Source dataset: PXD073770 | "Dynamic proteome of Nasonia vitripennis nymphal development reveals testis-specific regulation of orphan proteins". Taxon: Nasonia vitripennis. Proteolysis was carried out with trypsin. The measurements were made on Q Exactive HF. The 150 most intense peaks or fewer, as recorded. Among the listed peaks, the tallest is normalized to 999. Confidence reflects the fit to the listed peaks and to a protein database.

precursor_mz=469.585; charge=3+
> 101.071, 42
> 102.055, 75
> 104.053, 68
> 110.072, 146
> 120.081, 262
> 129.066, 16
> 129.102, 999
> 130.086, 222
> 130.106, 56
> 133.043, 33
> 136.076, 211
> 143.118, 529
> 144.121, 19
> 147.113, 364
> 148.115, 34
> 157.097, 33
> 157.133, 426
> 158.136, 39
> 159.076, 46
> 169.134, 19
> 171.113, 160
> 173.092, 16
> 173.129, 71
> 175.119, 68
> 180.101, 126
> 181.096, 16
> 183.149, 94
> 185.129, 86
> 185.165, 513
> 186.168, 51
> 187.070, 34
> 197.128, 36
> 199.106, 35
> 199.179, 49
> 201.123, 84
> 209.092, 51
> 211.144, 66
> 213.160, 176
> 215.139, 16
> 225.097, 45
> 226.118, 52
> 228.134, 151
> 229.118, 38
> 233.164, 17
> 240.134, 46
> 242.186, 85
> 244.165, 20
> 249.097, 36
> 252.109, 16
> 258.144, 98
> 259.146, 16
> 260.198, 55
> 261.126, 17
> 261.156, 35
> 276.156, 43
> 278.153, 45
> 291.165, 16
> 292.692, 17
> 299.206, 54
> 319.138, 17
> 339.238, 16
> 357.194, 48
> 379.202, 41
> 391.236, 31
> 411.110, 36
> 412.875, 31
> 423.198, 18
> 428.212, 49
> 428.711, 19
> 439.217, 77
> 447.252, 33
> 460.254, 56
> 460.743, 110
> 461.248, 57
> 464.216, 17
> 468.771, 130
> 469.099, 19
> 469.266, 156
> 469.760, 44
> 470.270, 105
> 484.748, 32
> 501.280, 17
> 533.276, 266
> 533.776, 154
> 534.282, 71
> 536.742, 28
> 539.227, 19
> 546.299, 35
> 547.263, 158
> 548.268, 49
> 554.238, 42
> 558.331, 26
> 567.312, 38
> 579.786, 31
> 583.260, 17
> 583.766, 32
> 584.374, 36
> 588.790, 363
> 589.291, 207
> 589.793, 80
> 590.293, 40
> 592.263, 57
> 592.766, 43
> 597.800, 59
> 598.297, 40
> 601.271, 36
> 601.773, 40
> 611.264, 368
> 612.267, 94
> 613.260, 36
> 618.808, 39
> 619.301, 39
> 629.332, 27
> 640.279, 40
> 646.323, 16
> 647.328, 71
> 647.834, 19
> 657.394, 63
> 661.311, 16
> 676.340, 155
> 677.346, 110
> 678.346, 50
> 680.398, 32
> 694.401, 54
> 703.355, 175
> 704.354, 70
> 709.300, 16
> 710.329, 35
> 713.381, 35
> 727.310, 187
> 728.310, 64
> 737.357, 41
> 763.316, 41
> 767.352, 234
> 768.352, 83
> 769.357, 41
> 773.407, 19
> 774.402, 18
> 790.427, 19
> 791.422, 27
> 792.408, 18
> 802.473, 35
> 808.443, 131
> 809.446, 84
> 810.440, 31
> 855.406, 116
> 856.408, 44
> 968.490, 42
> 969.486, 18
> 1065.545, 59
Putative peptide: LVEPLKSTC(cam)TMK (99%)
Modifications: carbamidomethylation on C9
Molecular formula: C60H107N15O19S2
Matched intensity: 38%
Cleavages seen: 11 of 11
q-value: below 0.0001
Source protein: TATA-binding protein interacting (TIP20) domain-containing protein (A0A7M7G789)
Species: Nasonia vitripennis
Stretches of unproven order: none
Annotated peaks:
102.06	E immonium
104.05	M immonium
129.10	y1-H2O
130.09	y1-NH3
130.11	y1-H2O M+1
133.04	C(cam) immonium
147.11	y1
148.12	y1 M+1
181.10	y3-H2O²⁺
185.17	a2
186.17	a2 M+1
213.16	b2
261.13	y2-NH3
278.15	y2
339.24	int PLK
379.20	y3
484.75	y8²⁺
533.28	y9²⁺
533.78	y9²⁺ M+1
534.28	y9²⁺ M+2
539.23	y4
588.79	y10-H2O²⁺
589.29	y10-H2O²⁺ M+1
589.79	y10-H2O²⁺ M+2
590.29	y10-H2O²⁺ M+3
597.80	y10²⁺
598.30	y10²⁺ M+1
640.28	y5
647.33	y11²⁺
647.83	y11²⁺ M+1
709.30	y6-H2O
727.31	y6
728.31	y6 M+1
855.41	y7
856.41	y7 M+1
968.49	y8
969.49	y8 M+1
1065.55	y9